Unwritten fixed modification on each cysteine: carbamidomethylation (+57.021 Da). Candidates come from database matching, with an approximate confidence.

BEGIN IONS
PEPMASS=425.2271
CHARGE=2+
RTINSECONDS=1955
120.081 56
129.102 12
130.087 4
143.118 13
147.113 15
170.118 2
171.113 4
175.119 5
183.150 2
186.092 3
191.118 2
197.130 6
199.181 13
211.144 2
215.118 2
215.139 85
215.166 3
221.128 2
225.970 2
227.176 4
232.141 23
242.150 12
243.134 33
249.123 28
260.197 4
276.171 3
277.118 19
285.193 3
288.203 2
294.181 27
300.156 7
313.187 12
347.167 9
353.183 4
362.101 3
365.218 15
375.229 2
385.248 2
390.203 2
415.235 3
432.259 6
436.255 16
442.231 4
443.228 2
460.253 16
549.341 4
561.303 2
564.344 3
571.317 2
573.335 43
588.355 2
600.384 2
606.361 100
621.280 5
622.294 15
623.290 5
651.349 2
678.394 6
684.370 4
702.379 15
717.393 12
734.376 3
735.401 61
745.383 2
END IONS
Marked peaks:
  175.119 y1 +R
  232.141 y2 +G
  347.167 y3 +D
  460.253 y4 +L
  573.335 y5 +L
  702.379 y6 +E
  277.118 b2 +FE
  390.203 b3 +L
  443.228 y4-NH3
  684.370 y6-H2O
  249.123 a2
  120.081 Imm-F
Ranking:
* FELLDGR (confident, 99%)
PTMs: none; Chemical formula: C38H60N10O12; Calculated mass: 848.4392 Da; Error: +0.5 ppm; Share of listed intensity explained: 29%; Neutral mass: 848.440 Da
Probably mixed in: LEGLAAFK, 2+, precursor 424.75. Ions: y1 147.113, b2 243.134, y2 294.181, b3 300.156, y3 365.218, y4 436.255, y5 549.341, y6 606.361, y7 735.401

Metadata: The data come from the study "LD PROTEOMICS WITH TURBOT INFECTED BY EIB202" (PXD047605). The material is from Scophthalmus maximus. Sample details: material: liver lipid droplets; time: 48 hours post-injection; treatment: PBS injection (control). Digestion enzyme: trypsin. Instrument and fragmentation method: Q Exactive HF, HCD.